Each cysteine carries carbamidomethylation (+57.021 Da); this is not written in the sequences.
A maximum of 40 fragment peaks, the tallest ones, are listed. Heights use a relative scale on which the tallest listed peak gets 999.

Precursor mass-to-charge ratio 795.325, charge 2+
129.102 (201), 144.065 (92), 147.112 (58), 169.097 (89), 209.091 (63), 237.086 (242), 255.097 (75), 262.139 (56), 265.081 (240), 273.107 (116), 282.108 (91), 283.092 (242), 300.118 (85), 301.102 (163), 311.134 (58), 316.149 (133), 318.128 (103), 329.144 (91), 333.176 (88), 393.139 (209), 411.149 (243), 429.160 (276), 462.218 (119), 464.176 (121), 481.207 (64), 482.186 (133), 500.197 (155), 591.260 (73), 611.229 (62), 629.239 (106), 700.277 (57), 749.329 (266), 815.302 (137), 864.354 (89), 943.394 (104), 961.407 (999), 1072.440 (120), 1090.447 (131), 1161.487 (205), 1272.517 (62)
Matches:
* (+42.01)-EEQAEPDGTEEADK (very high)
Mods: acetylation on the N-terminus; Molecular formula: C63H96N16O32; Theoretical neutral mass: 1588.6377 Da; Share of listed intensity explained: 75%; Bond coverage: 11 of 13; Source protein: Myosin-7 (MYH7, P12883); Location: 370-383; Organism: Homo sapiens; Precursor neutral mass: 1588.635 Da; Stretches of unproven order: E1-E2, G8-T9
Peak assignments: y9 961.407, b3 429.160, y7 749.329, b3-H2O 411.149, b2-H2O 283.092, y11 1161.487, y1-H2O 129.102, b2 301.102, b4 500.197, b4-H2O 482.186, y3-NH3 316.149, y10 1090.447, y10-H2O 1072.440, y4 462.218, a2 273.107, b5 629.239, y9-H2O 943.394, a1 144.065, internal-EQA 329.144, y8 864.354, y3 333.176, y5 591.260, y9++ 481.207, b5-H2O 611.229, y12-NH3 1272.517, internal-EQA-H2O 311.134, y1 147.112, y2 262.139

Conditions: The origin of the sample is Homo sapiens. Recorded for this sample: clinical group: histologically normal; time: adult; material: heart; extract: SDS-PAGE gel protein fractionation; method: gel fractionation, LTQ Orbitrap Elite; fraction: 05. Digestion protease: trypsin. Spectra were acquired by HCD fragmentation.